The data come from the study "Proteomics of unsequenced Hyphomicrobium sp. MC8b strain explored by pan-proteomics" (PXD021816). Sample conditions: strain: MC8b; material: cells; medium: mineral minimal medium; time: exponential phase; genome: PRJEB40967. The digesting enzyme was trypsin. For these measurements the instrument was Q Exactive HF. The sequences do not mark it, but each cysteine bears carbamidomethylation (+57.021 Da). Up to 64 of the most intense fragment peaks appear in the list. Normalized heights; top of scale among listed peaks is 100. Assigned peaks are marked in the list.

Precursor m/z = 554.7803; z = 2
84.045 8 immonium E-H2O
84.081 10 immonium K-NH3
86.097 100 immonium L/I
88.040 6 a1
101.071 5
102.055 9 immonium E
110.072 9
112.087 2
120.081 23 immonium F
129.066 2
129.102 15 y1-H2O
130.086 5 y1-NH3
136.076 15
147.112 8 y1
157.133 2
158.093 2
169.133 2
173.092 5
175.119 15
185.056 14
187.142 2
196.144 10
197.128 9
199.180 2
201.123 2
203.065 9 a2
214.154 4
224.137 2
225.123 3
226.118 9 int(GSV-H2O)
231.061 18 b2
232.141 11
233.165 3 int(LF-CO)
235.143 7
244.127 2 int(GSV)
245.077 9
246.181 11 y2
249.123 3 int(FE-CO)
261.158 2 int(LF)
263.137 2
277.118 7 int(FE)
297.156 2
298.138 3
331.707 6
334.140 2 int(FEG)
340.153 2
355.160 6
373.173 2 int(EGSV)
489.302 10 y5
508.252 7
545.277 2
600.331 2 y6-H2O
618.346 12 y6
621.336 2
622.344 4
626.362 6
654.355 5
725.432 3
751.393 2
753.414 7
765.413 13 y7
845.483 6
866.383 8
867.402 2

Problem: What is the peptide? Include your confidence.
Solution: DDLFEGSVVK (0.99)